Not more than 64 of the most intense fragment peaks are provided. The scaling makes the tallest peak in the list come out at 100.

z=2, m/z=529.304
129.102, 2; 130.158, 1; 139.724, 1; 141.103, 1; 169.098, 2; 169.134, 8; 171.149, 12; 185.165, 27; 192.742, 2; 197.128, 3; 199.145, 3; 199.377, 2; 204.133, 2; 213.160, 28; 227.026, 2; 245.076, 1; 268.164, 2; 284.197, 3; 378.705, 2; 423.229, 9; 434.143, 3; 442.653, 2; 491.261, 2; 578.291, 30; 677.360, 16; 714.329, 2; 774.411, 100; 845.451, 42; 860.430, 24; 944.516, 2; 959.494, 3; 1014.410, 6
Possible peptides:
1. LVAPVSTTNR | 0.99
Mods: none
Chemical formula: C45H80N14O15
Calculated mass: 1056.5928 Da
Share of listed intensity explained: 80%
Bonds covered: 6 of 9
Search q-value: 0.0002
Source protein: Uncharacterized protein LOC113495034 (LOC113495034, A0A7E5VMI8)
Position in protein: 385-394
Precursor neutral mass: 1056.593 Da
Order taken from the database: T7-R10
Peak identities:
129.102, 2 (?); 130.158, 1 (?); 139.724, 1 (?); 141.103, 1 (int. AP-CO); 169.098, 2 (int. AP); 169.134, 8 (int. PV-CO); 171.149, 12 (?); 185.165, 27 (a2); 192.742, 2 (?); 197.128, 3 (int. PV); 199.145, 3 (?); 199.377, 2 (?); 204.133, 2 (?); 213.160, 28 (b2); 227.026, 2 (?); 245.076, 1 (?); 268.164, 2 (int. VAP); 284.197, 3 (b3); 378.705, 2 (y7-H2O²⁺); 423.229, 9 (y8²⁺); 434.143, 3 (?); 442.653, 2 (?); 491.261, 2 (y4); 578.291, 30 (y5); 677.360, 16 (y6); 714.329, 2 (?); 774.411, 100 (y7); 845.451, 42 (y8); 860.430, 24 (?); 944.516, 2 (y9); 959.494, 3 (?); 1014.410, 6 (?)

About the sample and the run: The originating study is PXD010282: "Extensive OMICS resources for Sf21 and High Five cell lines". The study's record names Spodoptera frugiperda and Trichoplusia ni. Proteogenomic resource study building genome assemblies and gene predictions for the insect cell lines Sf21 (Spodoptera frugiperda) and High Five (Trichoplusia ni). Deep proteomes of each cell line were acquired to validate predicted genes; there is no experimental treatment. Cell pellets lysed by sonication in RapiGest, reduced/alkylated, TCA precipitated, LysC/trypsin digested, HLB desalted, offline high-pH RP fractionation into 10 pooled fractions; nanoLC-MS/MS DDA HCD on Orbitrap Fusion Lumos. Conditions of this sample: strain: High Five; material: cells; extract: tryptic peptides, high pH reversed-phase prefractionated; method: MaxQuant Andromeda peak list, HCD FTMS. Proteins were digested with trypsin. Fragment peaks have been charge-reduced to 1+ wherever their charge could be determined.